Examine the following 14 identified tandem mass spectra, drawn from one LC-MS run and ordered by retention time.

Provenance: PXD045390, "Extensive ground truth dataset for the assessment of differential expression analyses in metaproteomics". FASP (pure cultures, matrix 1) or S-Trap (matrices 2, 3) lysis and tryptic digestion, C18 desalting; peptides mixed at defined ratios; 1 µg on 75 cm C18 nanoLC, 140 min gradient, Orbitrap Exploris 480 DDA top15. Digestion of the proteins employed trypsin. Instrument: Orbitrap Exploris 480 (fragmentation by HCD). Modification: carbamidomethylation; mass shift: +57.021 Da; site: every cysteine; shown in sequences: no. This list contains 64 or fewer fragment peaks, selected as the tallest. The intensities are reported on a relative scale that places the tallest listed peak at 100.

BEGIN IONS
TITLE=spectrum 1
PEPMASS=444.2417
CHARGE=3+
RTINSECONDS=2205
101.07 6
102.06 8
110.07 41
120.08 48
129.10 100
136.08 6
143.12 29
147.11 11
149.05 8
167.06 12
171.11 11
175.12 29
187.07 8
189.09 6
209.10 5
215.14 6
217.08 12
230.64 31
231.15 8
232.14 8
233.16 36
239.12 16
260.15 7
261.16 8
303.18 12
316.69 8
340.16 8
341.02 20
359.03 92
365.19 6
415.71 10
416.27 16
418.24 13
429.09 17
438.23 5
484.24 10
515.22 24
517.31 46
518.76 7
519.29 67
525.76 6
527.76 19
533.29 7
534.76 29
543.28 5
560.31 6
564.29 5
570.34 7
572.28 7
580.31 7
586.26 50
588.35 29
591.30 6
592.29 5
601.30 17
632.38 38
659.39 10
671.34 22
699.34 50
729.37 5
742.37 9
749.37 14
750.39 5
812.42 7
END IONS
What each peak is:
  102.06 immonium E
  175.12 y1
  260.15 y4^2
  316.69 y5^2
  418.24 y3
  515.22 b5
  519.29 y4
  586.26 b6
  632.38 y5
  699.34 b7
  812.42 b8
Rank 1: RGEGDALITKDR
Conf.: almost certain, 99%
Alternative assignments: n/a
Theoretical neutral mass: 1329.7001 Da | Precursor mass error: +2.4 ppm | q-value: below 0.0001

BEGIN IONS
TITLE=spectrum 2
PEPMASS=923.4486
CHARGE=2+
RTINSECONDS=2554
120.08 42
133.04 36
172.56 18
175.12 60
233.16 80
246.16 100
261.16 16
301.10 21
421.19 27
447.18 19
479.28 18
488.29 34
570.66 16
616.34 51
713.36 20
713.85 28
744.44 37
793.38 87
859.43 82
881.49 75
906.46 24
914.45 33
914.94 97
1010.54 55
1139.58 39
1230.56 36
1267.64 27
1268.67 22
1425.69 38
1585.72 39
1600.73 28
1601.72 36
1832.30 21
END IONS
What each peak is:
  120.08 immonium F
  133.04 immonium C(cam)
  175.12 y1
  233.16 a2
  246.16 y2
  261.16 b2
  421.19 b3
  488.29 y4
  616.34 y5
  713.36 y12^2
  744.44 y6
  793.38 y13^2
  881.49 y7
  914.45 precursor-H2O^2
  914.94 precursor-NH3^2
  1010.54 y8
  1139.58 y9
  1230.56 b10
  1267.64 y10
  1425.69 y12
  1585.72 y13
  1600.73 b13
Rank 1: FICGTQEEHKQLEAR
Conf.: almost certain, 99%
Alternative assignments: n/a
Theoretical neutral mass: 1844.8839 Da | Precursor mass error: -0.7 ppm | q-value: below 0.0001

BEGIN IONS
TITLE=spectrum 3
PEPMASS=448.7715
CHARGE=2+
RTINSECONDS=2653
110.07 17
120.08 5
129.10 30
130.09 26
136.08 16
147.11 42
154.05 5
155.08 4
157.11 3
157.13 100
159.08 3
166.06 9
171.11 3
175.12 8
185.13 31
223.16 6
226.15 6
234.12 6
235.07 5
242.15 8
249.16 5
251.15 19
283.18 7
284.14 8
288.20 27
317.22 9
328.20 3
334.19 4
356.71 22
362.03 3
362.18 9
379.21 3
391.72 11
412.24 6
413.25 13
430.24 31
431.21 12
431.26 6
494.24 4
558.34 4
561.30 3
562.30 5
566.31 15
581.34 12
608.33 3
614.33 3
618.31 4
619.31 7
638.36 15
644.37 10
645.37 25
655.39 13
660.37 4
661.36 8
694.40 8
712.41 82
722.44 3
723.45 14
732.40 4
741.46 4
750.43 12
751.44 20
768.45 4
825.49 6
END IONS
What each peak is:
  129.10 y1-H2O
  130.09 y1-NH3
  147.11 y1
  155.08 int(GP)
  157.13 a2
  171.11 int(LG)
  185.13 b2
  226.15 int(PK)
  242.15 b3
  283.18 int(GPK)
  284.14 int(PW)
  328.20 y5^2
  356.71 y6^2
  412.24 y3-H2O
  413.25 y7^2
  430.24 y3
  558.34 y4
  638.36 y5-NH3
  655.39 y5
  712.41 y6
  750.43 b7
  825.49 y7
Rank 1: ALGPKPWK
Conf.: almost certain, 99%
Alternative assignments: n/a
Theoretical neutral mass: 895.5280 Da | Precursor mass error: +0.5 ppm | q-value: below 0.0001

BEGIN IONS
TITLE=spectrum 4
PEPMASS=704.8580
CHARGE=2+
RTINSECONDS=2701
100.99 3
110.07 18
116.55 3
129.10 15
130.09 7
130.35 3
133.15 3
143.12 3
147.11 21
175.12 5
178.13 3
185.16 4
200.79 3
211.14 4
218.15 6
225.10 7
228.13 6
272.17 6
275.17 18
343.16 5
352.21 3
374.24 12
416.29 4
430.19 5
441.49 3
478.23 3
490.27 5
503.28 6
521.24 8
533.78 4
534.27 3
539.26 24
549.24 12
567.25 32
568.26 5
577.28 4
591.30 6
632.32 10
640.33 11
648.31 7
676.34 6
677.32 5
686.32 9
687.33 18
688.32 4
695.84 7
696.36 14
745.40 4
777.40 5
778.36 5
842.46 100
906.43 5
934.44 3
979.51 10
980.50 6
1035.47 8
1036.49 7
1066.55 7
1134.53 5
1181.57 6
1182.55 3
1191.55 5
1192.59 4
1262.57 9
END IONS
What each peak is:
  110.07 immonium H
  129.10 y1-H2O
  130.09 y1-NH3
  147.11 y1
  211.14 int(PI)
  218.15 y2
  225.10 int(SH)
  228.13 b2
  275.17 y3
  343.16 b3
  374.24 y4
  430.19 b4
  490.27 y9^2
  503.28 y5
  533.78 y10^2
  539.26 a5
  549.24 b5-H2O
  567.25 b5
  591.30 y11^2
  632.32 y6
  648.31 y12^2
  695.84 precursor-H2O^2
  696.36 precursor-NH3^2
  745.40 y7
  777.40 b7
  842.46 y8
  906.43 b8
  979.51 y9
  1035.47 b9
  1066.55 y10
  1134.53 b10
  1181.57 y11
  1191.55 b11
  1262.57 b12
Rank 1: LNDSHPIEEVGAK
Conf.: almost certain, 99%
Alternative assignments: n/a
Theoretical neutral mass: 1407.6994 Da | Precursor mass error: +1.4 ppm | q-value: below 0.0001

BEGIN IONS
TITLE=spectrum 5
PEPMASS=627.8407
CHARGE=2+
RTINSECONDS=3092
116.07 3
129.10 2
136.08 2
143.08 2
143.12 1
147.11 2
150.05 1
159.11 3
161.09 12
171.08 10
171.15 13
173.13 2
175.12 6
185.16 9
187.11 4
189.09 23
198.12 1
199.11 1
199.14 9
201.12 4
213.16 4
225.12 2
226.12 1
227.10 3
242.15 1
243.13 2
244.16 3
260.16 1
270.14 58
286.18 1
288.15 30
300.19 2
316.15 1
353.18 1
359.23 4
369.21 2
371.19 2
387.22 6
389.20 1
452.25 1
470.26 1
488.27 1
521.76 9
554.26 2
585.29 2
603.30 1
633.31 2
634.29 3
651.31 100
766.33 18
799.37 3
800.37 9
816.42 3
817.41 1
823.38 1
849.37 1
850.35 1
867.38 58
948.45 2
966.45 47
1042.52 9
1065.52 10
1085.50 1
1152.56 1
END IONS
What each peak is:
  129.10 y1-H2O
  147.11 y1
  185.16 a2
  213.16 b2
  244.16 y2
  521.76 y8^2
  816.42 y6
  1042.52 y8
Rank 1: IVPEWEKEPK
Conf.: highly likely, 90%
Alternative assignments: n/a
Theoretical neutral mass: 1253.6656 Da | Precursor mass error: +1.0 ppm | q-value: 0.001
Likely co-fragmented peptide: TSVVTDPSYER [z=2] - y1 175.12, b2 189.09, b3 288.15, b4 387.22, b5 488.27, y4 554.26, b6 603.30, y5 651.31, y6 766.33, y7 867.38, y8 966.45, y9 1065.52, y10 1152.56

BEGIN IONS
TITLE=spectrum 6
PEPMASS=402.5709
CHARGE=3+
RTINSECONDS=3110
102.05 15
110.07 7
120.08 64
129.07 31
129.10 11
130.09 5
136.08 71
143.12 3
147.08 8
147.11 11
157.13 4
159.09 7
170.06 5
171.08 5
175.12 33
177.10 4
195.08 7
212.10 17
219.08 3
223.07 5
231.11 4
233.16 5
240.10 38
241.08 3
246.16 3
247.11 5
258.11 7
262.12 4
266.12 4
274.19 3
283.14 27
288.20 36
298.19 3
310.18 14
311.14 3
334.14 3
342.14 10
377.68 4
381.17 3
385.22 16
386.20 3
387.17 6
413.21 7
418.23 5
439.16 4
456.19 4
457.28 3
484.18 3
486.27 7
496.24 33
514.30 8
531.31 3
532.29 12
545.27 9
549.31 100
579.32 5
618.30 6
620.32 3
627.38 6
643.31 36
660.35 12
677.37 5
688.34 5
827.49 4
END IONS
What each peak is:
  110.07 immonium H
  129.10 y1-H2O
  130.09 y1-NH3
  143.12 a2
  147.11 y1
  457.28 y4
  514.30 y5
  579.32 b6
  627.38 y6
  827.49 y8
Rank 1: IGAHSIIGPNVK
Conf.: highly likely, 90%
Alternative assignments: n/a
Theoretical neutral mass: 1204.6928 Da | Precursor mass error: -1.6 ppm | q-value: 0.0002

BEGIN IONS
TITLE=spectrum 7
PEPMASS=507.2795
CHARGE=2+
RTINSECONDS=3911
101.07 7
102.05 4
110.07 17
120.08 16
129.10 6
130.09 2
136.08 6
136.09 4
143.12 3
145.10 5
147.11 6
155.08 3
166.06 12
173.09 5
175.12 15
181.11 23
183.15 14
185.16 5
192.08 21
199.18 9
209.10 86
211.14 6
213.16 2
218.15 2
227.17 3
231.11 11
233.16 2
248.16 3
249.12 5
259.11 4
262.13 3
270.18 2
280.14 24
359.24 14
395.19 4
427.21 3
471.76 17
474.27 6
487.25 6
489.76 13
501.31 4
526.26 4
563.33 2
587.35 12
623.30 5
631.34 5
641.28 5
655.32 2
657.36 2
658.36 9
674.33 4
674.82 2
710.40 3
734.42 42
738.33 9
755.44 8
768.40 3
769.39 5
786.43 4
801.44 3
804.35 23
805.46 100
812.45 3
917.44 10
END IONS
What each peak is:
  110.07 immonium H
  120.08 immonium F
  175.12 y1
  181.11 a2
  209.10 b2
  262.13 b3-H2O
  280.14 b3
  359.24 y3
  427.21 b4
  471.76 y8^2
  474.27 y4
  587.35 y5
  655.32 b6
  734.42 y6
  805.46 y7
Rank 1: AHAFLDALR
Conf.: almost certain, 99%
Alternative assignments: n/a
Theoretical neutral mass: 1012.5454 Da | Precursor mass error: -1.0 ppm | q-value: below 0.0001

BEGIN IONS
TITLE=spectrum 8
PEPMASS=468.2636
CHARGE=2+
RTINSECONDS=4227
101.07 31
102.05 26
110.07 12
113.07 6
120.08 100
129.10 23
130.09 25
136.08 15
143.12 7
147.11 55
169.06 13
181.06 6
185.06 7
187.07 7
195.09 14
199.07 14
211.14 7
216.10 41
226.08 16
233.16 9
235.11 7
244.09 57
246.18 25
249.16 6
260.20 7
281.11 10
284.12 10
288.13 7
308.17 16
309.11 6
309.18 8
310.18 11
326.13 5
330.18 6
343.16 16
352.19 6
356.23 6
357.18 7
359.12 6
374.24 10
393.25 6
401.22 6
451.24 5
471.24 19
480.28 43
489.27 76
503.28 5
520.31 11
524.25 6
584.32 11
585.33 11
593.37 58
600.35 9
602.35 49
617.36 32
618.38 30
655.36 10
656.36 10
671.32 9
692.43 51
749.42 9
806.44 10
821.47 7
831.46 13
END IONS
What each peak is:
  102.05 immonium E
  120.08 immonium F
  129.10 y1-H2O
  130.09 y1-NH3
  147.11 y1
  216.10 a2
  226.08 b2-H2O
  235.11 int(SF)
  244.09 b2
  246.18 y2
  326.13 b3-NH3
  343.16 b3
  393.25 y3
  480.28 y4
  593.37 y5
  692.43 y6
  821.47 y7
Rank 1: NEVISFVK
Conf.: almost certain, 99%
Alternative assignments: n/a
Theoretical neutral mass: 934.5124 Da | Precursor mass error: +0.3 ppm | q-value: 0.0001
Likely co-fragmented peptide: GHLYIAQPPLYK [z=3] - b2 195.09, y2 310.18, b4 471.24, y4 520.31, b5 584.32, y5 617.36

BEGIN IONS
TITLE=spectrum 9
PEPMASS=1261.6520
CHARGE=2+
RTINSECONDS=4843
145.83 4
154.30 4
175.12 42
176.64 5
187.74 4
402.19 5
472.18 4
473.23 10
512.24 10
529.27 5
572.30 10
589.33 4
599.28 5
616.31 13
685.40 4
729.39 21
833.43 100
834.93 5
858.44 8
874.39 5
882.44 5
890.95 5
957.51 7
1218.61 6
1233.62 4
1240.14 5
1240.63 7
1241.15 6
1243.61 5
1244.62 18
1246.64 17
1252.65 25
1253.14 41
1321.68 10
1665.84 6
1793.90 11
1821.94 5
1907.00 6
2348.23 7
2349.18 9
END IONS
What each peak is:
  175.12 y1
  402.19 b4
  473.23 b5
  512.24 y5-NH3
  529.27 y5
  572.30 b6
  599.28 y6-NH3
  616.31 y6
  685.40 b7
  729.39 y7
  833.43 y15^2
  858.44 y8
  882.44 y16-NH3^2
  890.95 y16^2
  957.51 y9
  1252.65 precursor-H2O^2
  1253.14 precursor-NH3^2
  1321.68 y12-NH3
  1665.84 y15
  1793.90 b17
  1907.00 b18
  2348.23 b23
Rank 1: SSQVAVLGDVNNPQRVEISPAGER
Conf.: almost certain, 99%
Alternative assignments: n/a
Theoretical neutral mass: 2521.2885 Da | Precursor mass error: +0.4 ppm | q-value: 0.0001

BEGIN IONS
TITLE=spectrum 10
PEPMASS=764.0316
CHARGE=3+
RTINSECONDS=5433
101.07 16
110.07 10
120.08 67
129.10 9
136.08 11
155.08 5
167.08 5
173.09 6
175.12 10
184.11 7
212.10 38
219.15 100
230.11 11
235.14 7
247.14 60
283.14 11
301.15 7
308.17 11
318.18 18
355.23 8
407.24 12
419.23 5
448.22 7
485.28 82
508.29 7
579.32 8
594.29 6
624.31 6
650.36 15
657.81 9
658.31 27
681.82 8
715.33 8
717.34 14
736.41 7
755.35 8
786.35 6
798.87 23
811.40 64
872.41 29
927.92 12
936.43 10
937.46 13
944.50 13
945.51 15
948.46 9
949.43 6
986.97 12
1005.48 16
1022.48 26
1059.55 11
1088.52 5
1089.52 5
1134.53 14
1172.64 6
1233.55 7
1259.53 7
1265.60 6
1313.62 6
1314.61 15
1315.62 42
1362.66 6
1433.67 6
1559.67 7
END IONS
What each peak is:
  101.07 immonium Q
  110.07 immonium H
  120.08 immonium F
  136.08 immonium Y
  155.08 int(AT-H2O)
  173.09 int(AT)
  175.12 y1
  184.11 int(PN-CO)
  212.10 int(PN)
  219.15 a2
  230.11 int(TQ)
  247.14 b2
  283.14 int(ATQ-H2O)
  301.15 int(ATQ)
  318.18 b3
  419.23 b4
  448.22 int(ATQF)
  485.28 y4
  624.31 y11^2
  658.31 y17^3
  681.82 y12^2
  717.34 y13^2
  798.87 y14^2
  811.40 y7
  872.41 y15^2
  927.92 y16-NH3^2
  936.43 y16^2
  948.46 y8
  986.97 y17^2
  1005.48 y9
  1022.48 y18^2
  1134.53 y10
  1433.67 y13
Rank 1: FVATQFYADIEGHPNDPNVR
Conf.: almost certain, 99%
Alternative assignments: n/a
Theoretical neutral mass: 2289.0814 Da | Precursor mass error: -3.7 ppm | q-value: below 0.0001

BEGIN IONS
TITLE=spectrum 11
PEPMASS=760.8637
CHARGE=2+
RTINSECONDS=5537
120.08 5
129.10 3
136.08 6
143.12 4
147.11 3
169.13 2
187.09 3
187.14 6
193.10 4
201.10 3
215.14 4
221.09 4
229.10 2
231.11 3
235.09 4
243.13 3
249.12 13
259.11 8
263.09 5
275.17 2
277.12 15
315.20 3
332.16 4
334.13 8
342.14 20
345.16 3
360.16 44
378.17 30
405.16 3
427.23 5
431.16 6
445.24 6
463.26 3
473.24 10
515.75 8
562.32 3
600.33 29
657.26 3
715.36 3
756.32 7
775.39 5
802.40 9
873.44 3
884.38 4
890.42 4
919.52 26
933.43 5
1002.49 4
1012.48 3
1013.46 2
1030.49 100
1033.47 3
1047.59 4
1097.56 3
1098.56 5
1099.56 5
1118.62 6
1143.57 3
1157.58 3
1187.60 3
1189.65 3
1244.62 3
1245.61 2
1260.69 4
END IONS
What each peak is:
  120.08 immonium F
  129.10 y1-H2O
  147.11 y1
  187.14 int(TI-CO)
  201.10 int(PM-CO)
  215.14 int(TI)
  229.10 int(PM)
  249.12 a2
  259.11 b2-H2O
  275.17 y2
  277.12 b2
  360.16 b3-H2O
  378.17 b3
  431.16 int(PMSD)
  473.24 b4-H2O
  515.75 y9^2
  600.33 y5
  657.26 int(PMSDPE)
  715.36 y6
  802.40 y7
  933.43 y8
  1012.48 y9-H2O
  1013.46 y9-NH3
  1030.49 y9
  1143.57 y10
  1244.62 y11
Rank 1: EFTIPMSDPEVQK
Conf.: highly likely, 90%
Alternative assignments: n/a
Theoretical neutral mass: 1519.7228 Da | Precursor mass error: -6.6 ppm | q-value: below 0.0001

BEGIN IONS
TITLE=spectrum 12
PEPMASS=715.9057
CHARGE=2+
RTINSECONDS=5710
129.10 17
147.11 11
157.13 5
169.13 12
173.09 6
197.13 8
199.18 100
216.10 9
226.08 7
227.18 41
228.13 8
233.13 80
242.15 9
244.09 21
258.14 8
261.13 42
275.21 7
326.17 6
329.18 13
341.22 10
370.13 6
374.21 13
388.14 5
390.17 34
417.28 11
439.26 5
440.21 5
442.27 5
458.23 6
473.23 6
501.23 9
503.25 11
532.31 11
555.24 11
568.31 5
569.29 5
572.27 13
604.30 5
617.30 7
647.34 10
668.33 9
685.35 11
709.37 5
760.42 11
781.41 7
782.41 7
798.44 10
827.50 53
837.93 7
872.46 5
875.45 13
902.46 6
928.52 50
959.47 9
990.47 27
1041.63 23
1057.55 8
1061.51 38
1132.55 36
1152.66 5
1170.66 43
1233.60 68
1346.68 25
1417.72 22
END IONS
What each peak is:
  129.10 y1-H2O
  147.11 y1
  197.13 b2-CH4SO
  233.13 a2
  261.13 b2
  329.18 int(SQI)
  390.17 b3
  439.26 b4-CH4SO
  503.25 b4
  568.31 int(PSQIAA)
  604.30 b5
  827.50 y8
  1041.63 y10
  1152.66 y11-H2O
Rank 1: M(ox)IELTPSQIAALK
Conf.: highly likely, 90%
Alternative assignments: n/a
Theoretical neutral mass: 1429.7851 Da | Precursor mass error: +8.2 ppm | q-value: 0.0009
Likely co-fragmented peptide: ILNESGLAITAADDLDDAAKK [z=3] - b2 227.18, y2 275.21, b3 341.22, y4 417.28, y5 532.31, y6 647.34, y7 760.42, b8 798.44, y8 875.45, y9 990.47, y10 1061.51, y11 1132.55, y12 1233.60, y13 1346.68, y14 1417.72

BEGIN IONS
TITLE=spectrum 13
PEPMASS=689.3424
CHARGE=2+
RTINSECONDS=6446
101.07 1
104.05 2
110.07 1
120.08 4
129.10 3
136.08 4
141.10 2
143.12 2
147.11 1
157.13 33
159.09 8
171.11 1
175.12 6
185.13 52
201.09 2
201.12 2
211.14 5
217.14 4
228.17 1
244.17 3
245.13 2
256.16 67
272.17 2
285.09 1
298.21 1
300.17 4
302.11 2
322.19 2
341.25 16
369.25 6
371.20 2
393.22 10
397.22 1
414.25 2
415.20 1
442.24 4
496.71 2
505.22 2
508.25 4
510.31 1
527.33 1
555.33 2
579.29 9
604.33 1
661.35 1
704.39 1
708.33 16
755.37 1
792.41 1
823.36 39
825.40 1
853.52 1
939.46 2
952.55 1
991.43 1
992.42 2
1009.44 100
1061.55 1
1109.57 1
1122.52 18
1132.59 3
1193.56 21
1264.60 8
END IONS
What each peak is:
  120.08 immonium F
  157.13 a2
  159.09 immonium W
  175.12 y1
  185.13 b2
  201.09 int(EA)
  228.17 a3
  256.16 b3
  272.17 int(IW-CO)
  300.17 int(IW)
  302.11 int(WD)
  322.19 y2
  341.25 a4
  369.25 b4
  371.20 int(AIW)
  393.22 y3
  415.20 int(IWD)
  442.24 int(AAIW)
  496.71 y8-NH3^2
  505.22 y8^2
  508.25 y4
  527.33 a5
  555.33 b5
  579.29 y5
  708.33 y6
  823.36 y7
  991.43 y8-H2O
  1009.44 y8
  1122.52 y9
  1193.56 y10
  1264.60 y11
Rank 1: IAAIWDEADAFR
Conf.: almost certain, 99%
Alternative assignments: n/a
Theoretical neutral mass: 1376.6725 Da | Precursor mass error: -1.6 ppm | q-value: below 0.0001

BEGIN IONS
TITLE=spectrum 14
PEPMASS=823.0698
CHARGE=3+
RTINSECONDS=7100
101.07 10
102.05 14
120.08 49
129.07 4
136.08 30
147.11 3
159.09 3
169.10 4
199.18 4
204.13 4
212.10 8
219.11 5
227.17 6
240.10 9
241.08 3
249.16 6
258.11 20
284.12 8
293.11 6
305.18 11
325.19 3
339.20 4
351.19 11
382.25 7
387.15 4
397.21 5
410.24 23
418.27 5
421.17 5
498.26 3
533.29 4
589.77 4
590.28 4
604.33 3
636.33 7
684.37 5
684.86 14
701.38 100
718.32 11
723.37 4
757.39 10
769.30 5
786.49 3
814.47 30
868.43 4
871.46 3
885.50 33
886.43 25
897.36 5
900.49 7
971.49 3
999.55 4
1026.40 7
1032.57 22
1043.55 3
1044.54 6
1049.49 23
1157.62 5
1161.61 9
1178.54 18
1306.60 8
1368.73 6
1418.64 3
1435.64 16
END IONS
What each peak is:
  101.07 immonium Q
  102.05 immonium E
  120.08 immonium F
  129.07 int(AG)
  136.08 immonium Y
  147.11 y1
  169.10 b2
  204.13 y2
  219.11 int(FA)
  240.10 int(EQ-H2O)
  258.11 int(EQ)
  284.12 int(PAD)
  293.11 int(YE)
  305.18 y3
  339.20 int(PAGL)
  351.19 y7^2
  382.25 a5
  387.15 int(EQE)
  397.21 int(GLPE)
  410.24 b5
  418.27 y4
  421.17 int(YEQ)
  498.26 int(PADIT)
  533.29 y5
  604.33 y6
  636.33 b7
  701.38 y7
  723.37 b8
  769.30 int(PESYYE)
  814.47 y8
  885.50 y9
  886.43 b9
  1032.57 y10
  1049.49 b10
  1161.61 y11
  1178.54 b11
  1306.60 b12
  1435.64 b13
Rank 1: APAGLPESYYEQEFALPADITGK
Conf.: highly likely, 95%
Alternative assignments: n/a
Theoretical neutral mass: 2466.1955 Da | Precursor mass error: -3.2 ppm | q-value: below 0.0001